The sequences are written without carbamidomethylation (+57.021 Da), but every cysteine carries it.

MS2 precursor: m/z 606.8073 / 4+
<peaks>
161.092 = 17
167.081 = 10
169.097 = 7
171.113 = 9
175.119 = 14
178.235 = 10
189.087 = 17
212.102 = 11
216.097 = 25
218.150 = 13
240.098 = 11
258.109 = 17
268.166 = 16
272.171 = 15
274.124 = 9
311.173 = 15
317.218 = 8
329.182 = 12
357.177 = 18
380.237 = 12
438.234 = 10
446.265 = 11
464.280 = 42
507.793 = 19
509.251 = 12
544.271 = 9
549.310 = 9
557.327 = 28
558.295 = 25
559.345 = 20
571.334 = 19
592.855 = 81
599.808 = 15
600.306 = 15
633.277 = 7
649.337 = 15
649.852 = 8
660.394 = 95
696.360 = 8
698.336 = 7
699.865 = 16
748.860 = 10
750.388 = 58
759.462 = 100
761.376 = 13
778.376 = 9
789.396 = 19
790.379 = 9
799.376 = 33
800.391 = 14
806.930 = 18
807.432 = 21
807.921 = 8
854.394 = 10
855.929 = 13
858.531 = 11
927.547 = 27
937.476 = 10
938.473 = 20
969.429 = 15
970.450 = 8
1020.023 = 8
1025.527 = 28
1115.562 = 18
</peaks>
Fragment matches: 175.119 -> y1; 633.277 -> y5; 761.376 -> y6; 1115.562 -> y9; 558.295 -> y9^2; 698.336 -> y11^2; 748.860 -> y12^2; 799.376 -> y13^2; 855.929 -> y14^2; 1020.023 -> y17^2; 171.113 -> b2; 599.808 -> y10-H3PO4^2; 649.337 -> y11-H3PO4^2; 699.865 -> y12-H3PO4^2; 750.388 -> y13-H3PO4^2; 790.379 -> y13-H2O^2; 806.930 -> y14-H3PO4^2; 696.360 -> b7-H2O; 311.173 -> internal-ISQ-H2O; 329.182 -> internal-ISQ; 600.306 -> y10-H3PO4^2 isotope; 807.432 -> y14-H3PO4^2 isotope
Top candidate: GISQTNLITTVT[+79.9663]PEKKAEEER (0.99)
Precursor mass error: +2.3 ppm
Matched intensity: 30%
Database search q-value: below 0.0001
Stretches of unproven order: G1-I2, S3-Q4, T5-L7, V11-T12, P13-K15, A17-E20

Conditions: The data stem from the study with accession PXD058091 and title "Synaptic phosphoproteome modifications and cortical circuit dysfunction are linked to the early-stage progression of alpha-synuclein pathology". The specimen is from Mus musculus. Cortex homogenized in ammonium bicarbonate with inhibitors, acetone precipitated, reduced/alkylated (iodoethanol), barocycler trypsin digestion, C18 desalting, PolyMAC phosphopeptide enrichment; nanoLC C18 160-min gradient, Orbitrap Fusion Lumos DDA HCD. Recorded for this sample: strain: C57; material: sensorimotor cortex homogenate; treatment: monomeric alpha-synuclein (control); time: 3 months post-injection; extract: phosphopeptide enrichment (PolyMAC). Proteins were subjected to digestion with trypsin. Spectra were recorded on Orbitrap Fusion Lumos using HCD fragmentation.